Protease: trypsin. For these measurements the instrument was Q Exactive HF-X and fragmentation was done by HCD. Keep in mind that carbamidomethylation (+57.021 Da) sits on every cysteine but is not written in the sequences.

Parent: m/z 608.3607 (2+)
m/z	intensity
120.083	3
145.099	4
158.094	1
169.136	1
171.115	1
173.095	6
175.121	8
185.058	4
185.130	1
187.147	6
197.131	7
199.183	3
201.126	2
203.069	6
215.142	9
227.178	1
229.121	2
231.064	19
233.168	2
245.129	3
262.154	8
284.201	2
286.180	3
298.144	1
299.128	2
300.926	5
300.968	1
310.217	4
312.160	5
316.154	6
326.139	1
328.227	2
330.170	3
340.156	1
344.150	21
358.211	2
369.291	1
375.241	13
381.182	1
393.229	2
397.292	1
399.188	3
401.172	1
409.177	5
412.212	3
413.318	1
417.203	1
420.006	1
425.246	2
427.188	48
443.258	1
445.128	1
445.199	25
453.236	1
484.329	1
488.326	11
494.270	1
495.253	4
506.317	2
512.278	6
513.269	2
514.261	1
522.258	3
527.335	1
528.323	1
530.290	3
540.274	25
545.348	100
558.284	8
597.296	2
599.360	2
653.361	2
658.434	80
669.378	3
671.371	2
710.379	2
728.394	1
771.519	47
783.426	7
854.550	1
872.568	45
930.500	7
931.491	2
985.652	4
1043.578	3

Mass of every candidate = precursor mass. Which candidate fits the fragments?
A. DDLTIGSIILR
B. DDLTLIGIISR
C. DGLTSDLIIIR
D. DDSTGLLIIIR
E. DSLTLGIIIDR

Candidate B. The b and y ion matches total 9 for A, 15 for B, 1 for C, 3 for D and 5 for E.

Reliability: 99%
Assigned peaks: 175.121 [y1+] | 262.154 [y2+] | 375.241 [y3+] | 488.326 [y4+] | 545.348 [y5+] | 658.434 [y6+] | 771.519 [y7+] | 872.568 [y8+] | 985.652 [y9+] | 231.064 [b2+] | 344.150 [b3+] | 445.199 [b4+] | 558.284 [b5+] | 671.371 [b6+] | 728.394 [b7+] | 158.094 [y1-NH3+] | 245.129 [y2-NH3+] | 358.211 [y3-NH3+] | 527.335 [y5-H2O+] | 528.323 [y5-NH3+] | 854.550 [y8-H2O+] | 484.329 [y9-H2O++] | 326.139 [b3-H2O+] | 427.188 [b4-H2O+] | 540.274 [b5-H2O+] | 653.361 [b6-H2O+] | 710.379 [b7-H2O+] | 203.069 [a2+] | 316.154 [a3+] | 417.203 [a4+] | 530.290 [a5+] | 171.115 [int(IG)] | 187.147 [int(LT-CO)] | 197.131 [int(LT-H2O)] | 199.183 [int(LI-CO)] | 201.126 [int(IS)] | 215.142 [int(LT)] | 227.178 [int(LI)] | 229.121 [int(DL)] | 284.201 [int(LIG)] | 310.217 [int(LTL-H2O)] | 312.160 [int(DLT-H2O)] | 328.227 [int(LTL)] | 330.170 [int(DLT)] | 443.258 [int(DLTL)]
Probable second peptide in the scan: TALFNYLFAR (2+), giving 173.095 [b2+] | 286.180 [b3+] | 393.229 [y3+] | 506.317 [y4+] | 669.378 [y5+] | 783.426 [y6+] | 930.500 [y7+] | 1043.578 [y8+]